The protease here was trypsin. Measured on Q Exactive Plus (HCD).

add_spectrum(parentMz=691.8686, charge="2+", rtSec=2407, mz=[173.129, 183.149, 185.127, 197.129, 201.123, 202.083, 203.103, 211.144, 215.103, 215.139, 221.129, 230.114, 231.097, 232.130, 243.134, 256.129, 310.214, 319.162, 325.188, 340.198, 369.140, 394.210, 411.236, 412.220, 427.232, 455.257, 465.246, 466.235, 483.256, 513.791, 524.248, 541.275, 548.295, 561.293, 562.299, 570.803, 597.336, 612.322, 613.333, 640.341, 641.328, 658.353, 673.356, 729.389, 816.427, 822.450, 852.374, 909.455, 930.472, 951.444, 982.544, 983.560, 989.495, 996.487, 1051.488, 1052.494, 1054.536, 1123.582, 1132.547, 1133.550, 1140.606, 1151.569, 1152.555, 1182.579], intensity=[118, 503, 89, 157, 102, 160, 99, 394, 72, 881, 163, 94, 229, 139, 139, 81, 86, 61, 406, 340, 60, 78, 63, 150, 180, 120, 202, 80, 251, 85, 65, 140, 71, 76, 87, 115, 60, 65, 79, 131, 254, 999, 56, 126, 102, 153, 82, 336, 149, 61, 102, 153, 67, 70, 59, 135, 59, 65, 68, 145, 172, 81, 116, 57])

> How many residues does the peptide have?
The peptide has 12 residues.

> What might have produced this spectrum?
EIPLNSAPK(+114.04)SNV
Estimated probability: 0.99

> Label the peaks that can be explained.
y2-NH3 at 215.103; a2 at 215.139; y2 at 232.130; b2 at 243.134; internal-SAP at 256.129; y3 at 319.162; internal-PLN at 325.188; internal-APK(+114.04) at 411.236; internal-PLNS at 412.220; internal-PK(+114.04)S at 427.232; internal-PLNSA at 483.256; internal-PK(+114.04)SN at 541.275; y4 at 561.293; y10-NH3++ at 562.299; y10++ at 570.803; y5-H2O at 640.341; y5-NH3 at 641.328; y5 at 658.353; y6 at 729.389; y7 at 816.427; b8 at 822.450; y8 at 930.472; y10-NH3 at 1123.582; y10 at 1140.606

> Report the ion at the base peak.
You are looking at y5 at m/z 658.353, which corresponds to the last 5 residues (PKSNV), charge 1+.

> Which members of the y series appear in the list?
y2, y3, y4, y5, y6, y7, y8 and y10.

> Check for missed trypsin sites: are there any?
Zero missed sites.

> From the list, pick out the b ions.
b2 and b8.